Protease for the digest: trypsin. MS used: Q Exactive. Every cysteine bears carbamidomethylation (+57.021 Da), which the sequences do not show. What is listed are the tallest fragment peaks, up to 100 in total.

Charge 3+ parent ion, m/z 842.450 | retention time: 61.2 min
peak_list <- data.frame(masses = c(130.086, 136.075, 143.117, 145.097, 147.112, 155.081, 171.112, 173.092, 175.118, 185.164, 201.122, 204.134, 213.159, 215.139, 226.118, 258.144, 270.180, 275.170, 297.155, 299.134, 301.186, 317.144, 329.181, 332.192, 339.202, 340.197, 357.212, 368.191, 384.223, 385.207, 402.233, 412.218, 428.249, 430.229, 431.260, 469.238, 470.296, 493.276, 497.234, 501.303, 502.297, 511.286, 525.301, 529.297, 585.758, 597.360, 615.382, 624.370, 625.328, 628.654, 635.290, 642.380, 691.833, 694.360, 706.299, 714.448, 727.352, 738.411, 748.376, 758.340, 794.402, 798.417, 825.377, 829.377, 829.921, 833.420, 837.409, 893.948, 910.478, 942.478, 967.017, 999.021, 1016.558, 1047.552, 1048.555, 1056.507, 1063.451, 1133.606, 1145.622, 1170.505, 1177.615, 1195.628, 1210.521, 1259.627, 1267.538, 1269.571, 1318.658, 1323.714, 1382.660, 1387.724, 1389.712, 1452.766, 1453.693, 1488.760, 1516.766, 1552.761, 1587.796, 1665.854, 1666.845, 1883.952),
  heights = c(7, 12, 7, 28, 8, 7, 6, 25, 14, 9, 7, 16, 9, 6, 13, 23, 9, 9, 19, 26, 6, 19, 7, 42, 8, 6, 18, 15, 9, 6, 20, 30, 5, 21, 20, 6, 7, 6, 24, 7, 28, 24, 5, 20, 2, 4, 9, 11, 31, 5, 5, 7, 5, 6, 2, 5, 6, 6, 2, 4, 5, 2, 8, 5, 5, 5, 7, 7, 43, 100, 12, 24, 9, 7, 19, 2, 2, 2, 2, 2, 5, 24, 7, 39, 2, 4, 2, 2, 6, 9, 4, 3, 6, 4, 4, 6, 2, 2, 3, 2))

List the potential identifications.
TASGIVLPGAAAEKPDM[Oxidation]GEVIAVGAGK (99%)

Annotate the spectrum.
y1-NH3 130.086; int. GI-CO 143.117; a2 145.097; y1 147.112; b2-H2O 155.081; int. GI 171.112; b2 173.092; int. IV-CO 185.164; y2 204.134; int. IV 213.159; int. PGA 226.118; y3-NH3 258.144; int. GIV 270.180; y3 275.170; int. PGAA 297.155; b4-H2O 299.134; b4 317.144; int. AEK 329.181; y4 332.192; int. LPGA 339.202; int. SGIV 357.212; int. PGAAA 368.191; a5 402.233; b5-H2O 412.218; b5 430.229; y5 431.260; int. PGAAAE 497.234; a6 501.303; y6 502.297; b6-H2O 511.286; b6 529.297; y7 615.382; b7-H2O 624.370; b7 642.380; y14²⁺ 694.360; y8 714.448; y16²⁺ 794.402; y17²⁺ 829.921; y19²⁺ 893.948; y20-CH4SO²⁺ 910.478; y20²⁺ 942.478; y21-CH4SO²⁺ 967.017; y21²⁺ 999.021; y22-CH4SO²⁺ 1016.558; y11 1047.552; y22²⁺ 1048.555; y24²⁺ 1133.606; y13-CH4SO 1195.628; y13 1259.627; y14 1387.724; y15-CH4SO 1452.766; y15 1516.766; y16 1587.796; y20 1883.952

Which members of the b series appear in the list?
b2, b4, b5, b6 and b7.